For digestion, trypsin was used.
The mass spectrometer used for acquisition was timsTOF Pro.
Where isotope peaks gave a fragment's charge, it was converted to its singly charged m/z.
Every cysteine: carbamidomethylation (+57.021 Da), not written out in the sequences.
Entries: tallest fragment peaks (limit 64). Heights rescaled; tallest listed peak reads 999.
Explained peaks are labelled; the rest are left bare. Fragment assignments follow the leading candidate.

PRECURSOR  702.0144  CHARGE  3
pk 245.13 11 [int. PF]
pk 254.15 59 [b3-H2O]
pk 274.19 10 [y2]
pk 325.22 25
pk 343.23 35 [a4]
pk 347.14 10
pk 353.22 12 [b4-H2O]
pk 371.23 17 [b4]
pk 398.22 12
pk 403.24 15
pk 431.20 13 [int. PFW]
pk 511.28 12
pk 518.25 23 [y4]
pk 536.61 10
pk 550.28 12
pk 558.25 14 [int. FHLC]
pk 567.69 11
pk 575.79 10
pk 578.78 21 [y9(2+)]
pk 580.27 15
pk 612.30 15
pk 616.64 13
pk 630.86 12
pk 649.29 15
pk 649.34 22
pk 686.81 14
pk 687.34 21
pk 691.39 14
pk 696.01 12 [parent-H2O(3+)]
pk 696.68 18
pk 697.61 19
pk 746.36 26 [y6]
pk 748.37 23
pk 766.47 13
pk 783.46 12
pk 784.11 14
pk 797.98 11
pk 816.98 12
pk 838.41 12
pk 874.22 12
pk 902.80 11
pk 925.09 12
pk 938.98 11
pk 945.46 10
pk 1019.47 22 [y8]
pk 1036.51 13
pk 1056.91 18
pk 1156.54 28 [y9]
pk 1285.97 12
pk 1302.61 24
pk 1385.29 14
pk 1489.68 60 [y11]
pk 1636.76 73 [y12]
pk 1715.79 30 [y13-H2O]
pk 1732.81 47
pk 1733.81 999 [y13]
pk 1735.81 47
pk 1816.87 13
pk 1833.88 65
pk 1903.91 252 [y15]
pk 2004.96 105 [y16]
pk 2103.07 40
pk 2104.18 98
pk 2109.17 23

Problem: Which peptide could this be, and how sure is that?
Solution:
- VTAVPFWFHLCLDDEVR - very strong, 99%

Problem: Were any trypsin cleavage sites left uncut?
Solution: No.